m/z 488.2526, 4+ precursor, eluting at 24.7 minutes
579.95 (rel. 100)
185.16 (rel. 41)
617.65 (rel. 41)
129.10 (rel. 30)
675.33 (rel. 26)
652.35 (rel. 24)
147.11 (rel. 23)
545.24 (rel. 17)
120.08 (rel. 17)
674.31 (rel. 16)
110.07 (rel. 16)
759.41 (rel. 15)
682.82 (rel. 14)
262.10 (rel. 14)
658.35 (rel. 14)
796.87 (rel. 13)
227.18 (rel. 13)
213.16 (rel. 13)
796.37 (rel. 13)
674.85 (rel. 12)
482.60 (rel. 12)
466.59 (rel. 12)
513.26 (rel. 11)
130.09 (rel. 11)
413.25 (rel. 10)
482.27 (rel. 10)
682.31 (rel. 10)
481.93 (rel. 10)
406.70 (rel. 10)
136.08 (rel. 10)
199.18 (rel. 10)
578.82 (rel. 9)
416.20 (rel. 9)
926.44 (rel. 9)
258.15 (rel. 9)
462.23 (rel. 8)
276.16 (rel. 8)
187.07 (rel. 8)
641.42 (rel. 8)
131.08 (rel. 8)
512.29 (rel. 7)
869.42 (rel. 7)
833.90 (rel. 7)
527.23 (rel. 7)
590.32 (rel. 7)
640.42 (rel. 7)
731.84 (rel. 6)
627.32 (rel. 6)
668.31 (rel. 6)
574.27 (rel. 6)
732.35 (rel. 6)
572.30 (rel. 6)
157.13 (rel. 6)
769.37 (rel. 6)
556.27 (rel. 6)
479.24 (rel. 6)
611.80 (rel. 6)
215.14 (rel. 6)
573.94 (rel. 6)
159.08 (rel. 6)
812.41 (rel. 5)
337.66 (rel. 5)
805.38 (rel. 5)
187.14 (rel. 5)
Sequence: VLAEYRTAYAHYHVEK
Probability: 99%
Monoisotopic mass: 1948.9795 Da | Precursor error: +0.9 ppm | Share of listed intensity explained: 45% | Cleavages seen: 8 of 15
Interpreted peaks:
  110.07 imm. H
  129.10 y1-H2O
  130.09 y1-NH3
  136.08 imm. Y
  147.11 y1
  185.16 a2
  213.16 b2
  258.15 y2-H2O
  276.16 y2
  406.70 y6(2+)
  512.29 y4
  513.26 y12(3+)
  556.27 y13(3+)
  579.95 y14(3+)
  617.65 y15(3+)
  769.37 y12(2+)
  812.41 y6
  833.90 y13(2+)
  869.42 y14(2+)

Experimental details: Conditions of this sample: run type: standard. The data were collected using HCD fragmentation. Sample: chemically synthesised peptides.